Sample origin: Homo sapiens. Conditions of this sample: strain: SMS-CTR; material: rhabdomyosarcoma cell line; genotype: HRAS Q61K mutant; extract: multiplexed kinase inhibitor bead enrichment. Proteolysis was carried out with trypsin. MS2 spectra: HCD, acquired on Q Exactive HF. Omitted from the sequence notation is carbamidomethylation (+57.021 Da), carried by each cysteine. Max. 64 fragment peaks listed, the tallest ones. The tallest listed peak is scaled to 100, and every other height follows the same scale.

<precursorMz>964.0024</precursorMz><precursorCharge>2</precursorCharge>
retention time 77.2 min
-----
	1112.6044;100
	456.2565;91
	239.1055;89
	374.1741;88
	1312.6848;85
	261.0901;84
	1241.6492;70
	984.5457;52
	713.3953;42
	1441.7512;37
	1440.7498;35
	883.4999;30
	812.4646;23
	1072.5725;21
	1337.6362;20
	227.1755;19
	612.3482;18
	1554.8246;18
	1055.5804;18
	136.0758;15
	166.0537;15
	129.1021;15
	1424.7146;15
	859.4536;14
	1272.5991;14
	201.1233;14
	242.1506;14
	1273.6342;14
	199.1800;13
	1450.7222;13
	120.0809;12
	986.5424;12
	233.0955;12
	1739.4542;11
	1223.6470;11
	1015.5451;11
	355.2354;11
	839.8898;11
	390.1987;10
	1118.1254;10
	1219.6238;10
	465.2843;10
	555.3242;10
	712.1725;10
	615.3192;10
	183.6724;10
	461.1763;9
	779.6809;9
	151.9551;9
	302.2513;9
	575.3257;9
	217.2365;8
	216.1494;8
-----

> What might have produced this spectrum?
  MELLQAEGATAVTGVPSPR, 99%

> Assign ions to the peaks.
199.18: int. LL-CO, 201.12: int. VT, 227.18: int. LL, 233.10: a2, 242.15: int. LQ, 261.09: b2, 355.24: int. LLQ, 374.17: b3, 456.26: y4, 555.32: y5, 612.35: y6, 615.32: b5, 713.40: y7, 812.46: y8, 883.50: y9, 984.55: y10, 1055.58: y11, 1112.60: y12, 1223.65: y13-H2O, 1241.65: y13, 1312.68: y14, 1440.75: y15, 1441.75: y15 13C

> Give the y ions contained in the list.
y4, y5, y6, y7, y8, y9, y10, y11, y12, y13, y14 and y15.

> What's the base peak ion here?
m/z 1112.6044 is labelled y12, which refers to the last 12 residues (GATAVTGVPSPR), charge 1+.

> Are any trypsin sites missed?
No site was missed.

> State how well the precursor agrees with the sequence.
Calc. m/z 964.0013, error +1.1 ppm.